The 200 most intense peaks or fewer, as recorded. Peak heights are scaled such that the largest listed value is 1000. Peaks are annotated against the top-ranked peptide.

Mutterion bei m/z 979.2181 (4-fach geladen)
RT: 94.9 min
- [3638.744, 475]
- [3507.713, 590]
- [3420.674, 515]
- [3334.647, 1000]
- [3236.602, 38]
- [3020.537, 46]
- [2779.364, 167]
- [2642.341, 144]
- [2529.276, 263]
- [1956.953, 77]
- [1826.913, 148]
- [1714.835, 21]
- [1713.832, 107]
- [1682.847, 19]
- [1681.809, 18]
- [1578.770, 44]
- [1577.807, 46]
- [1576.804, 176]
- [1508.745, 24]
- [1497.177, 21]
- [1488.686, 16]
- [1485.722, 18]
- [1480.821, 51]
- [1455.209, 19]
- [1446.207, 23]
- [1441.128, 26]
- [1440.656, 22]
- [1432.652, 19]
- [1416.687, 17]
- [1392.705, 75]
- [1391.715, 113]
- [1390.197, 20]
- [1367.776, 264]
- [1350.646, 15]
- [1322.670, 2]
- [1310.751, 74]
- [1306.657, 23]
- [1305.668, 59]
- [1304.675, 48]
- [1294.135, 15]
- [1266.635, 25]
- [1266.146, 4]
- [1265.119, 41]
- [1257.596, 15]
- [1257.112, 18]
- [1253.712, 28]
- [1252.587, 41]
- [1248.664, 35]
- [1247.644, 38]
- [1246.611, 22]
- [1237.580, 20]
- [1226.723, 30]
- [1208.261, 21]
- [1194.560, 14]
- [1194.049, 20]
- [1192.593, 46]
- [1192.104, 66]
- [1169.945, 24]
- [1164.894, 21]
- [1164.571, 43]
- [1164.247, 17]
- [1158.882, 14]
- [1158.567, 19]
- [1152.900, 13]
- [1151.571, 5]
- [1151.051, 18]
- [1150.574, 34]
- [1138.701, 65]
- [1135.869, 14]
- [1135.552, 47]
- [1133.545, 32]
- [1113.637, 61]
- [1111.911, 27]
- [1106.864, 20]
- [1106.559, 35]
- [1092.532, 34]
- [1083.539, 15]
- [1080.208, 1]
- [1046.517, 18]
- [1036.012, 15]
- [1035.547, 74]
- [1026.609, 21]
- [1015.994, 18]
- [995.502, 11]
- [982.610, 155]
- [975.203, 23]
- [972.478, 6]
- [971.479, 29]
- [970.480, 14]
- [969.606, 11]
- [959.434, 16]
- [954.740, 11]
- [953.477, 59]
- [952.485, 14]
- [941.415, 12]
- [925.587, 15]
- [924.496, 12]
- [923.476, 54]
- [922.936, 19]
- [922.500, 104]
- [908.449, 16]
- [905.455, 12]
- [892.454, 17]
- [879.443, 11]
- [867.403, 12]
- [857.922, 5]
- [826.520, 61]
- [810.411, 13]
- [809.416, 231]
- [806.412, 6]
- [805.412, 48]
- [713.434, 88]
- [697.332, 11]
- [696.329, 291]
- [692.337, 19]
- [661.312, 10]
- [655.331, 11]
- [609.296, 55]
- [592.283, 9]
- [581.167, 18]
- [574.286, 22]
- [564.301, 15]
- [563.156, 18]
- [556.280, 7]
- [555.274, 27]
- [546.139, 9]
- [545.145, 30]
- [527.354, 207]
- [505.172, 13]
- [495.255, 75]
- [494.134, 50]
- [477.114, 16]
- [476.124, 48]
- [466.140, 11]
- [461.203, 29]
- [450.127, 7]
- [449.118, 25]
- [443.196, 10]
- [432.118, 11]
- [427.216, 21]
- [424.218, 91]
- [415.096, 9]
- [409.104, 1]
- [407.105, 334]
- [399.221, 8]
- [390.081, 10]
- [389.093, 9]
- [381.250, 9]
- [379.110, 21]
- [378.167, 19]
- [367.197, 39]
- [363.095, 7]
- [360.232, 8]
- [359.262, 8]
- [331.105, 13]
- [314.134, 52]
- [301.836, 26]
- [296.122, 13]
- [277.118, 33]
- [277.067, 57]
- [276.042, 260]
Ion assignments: y3 +YGK = 367.197, y4 +G = 424.218, y5 +A = 495.255, y6 +N = 609.296, y7 +S = 696.329, y8 +I = 809.416, y9 +L = 922.500, y12 +PDI = 1247.644, y13 +G = 1304.675, y14 +S = 1391.715, y16 +GQ = 1576.804, y17 +H = 1713.832, y18 +L = 1826.913, y19^2+ +D = 971.479, y24 = 2529.276, y24^2+ = 1265.119, y25 +L = 2642.341, y26 +H = 2779.364, y26^2+ = 1390.197, y28 +IQ = 3020.537, y30 +TD = 3236.602, y31^3+ +P = 1111.911, y32 +S = 3420.674, y33 +S = 3507.713, y33^3+ = 1169.945, y34 +M = 3638.744, b3 +C[Carbamidomethyl]DM = 407.105, b4 +S = 494.134, b5 +S = 581.167, b16^2+ = 922.936, b34^3+ = 1237.580, y9-17 = 905.455, y21-17^2+ = 1083.539, b3-18 = 389.093, b4-18 = 476.124, b5-18 = 563.156, a3 = 379.110, a4 = 466.140, int PTD-18 = 296.122, int PTD = 314.134, int PTDI = 427.216, int PTDIQ = 555.274, int PTDIQH = 692.337, int PTDIQ 13C = 556.280, y7 13C = 697.332, y13 13C = 1305.668, y16 13C = 1577.807, y17 13C = 1714.835
Candidate: C[Carbamidomethyl]DMSSPTDIQHLFAQLQDLHGQSGPDILISNAGYGK
Reliability: 0.99
Chemical formula: C168H261N47O57S2
Explained intensity: 51%
Bond coverage: 25 of 35
Protein's organism: Sordaria macrospora
Order not shown by the fragments: C1-D2, T7-D8, I9-Q10, F13-L16, G21-Q22, P25-I27, G35-K36

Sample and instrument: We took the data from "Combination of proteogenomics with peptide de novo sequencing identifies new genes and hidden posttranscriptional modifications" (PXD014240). Sample origin: Sordaria macrospora. Sample details: strain: R19027 (wild type); genotype: wild type; genome: PRJNA391581; material: mycelium; time: 7 days; medium: BMM liquid medium; method: trypsin digestion, pH 8. The protease here was trypsin.